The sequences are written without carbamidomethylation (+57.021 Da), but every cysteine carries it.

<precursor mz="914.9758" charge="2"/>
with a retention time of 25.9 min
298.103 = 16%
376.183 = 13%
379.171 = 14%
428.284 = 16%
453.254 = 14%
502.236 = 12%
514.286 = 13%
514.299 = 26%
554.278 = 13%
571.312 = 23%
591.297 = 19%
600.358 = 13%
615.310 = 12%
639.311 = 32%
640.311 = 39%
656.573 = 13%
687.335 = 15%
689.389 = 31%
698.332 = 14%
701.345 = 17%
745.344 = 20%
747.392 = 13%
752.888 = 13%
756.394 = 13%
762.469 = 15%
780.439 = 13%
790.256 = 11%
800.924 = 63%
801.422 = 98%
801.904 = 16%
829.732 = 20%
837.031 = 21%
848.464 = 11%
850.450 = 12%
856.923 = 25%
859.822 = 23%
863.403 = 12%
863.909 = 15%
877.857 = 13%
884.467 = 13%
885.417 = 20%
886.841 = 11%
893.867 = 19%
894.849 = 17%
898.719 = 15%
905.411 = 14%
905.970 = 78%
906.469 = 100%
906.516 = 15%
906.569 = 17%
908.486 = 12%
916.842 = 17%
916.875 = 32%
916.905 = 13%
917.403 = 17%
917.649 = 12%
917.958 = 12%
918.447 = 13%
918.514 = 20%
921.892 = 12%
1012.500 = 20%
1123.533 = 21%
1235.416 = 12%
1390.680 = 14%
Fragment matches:
906.469  parent-NH3^2
801.422  y14^2 iso1
905.970  parent-H2O^2
800.924  y14^2
639.311  y11^2
689.389  b6
514.299  y4
571.312  y5
1123.533  y10-NH3
1012.500  y9
687.335  y12-NH3^2
698.332  b13-NH3^2
1390.680  y12
756.394  y7
554.278  y5-NH3
884.467  y8
850.450  y15^2
Plausible peptides:
1) EVPLLHQQQGQGPLER (prob. 0.99)
Modifications: none
Chemical formula: C79H129N25O25
Calculated mass: 1827.9591 Da
Precursor mass error: -12.1 ppm
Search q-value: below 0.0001
Observed mass: 1827.937 Da

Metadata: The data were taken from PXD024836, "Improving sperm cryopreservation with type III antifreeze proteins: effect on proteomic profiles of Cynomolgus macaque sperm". Conditions of this sample: organism: Macaca fascicularis; material: sperm. Digested with trypsin. What were the spectra measured on? timsTOF Pro.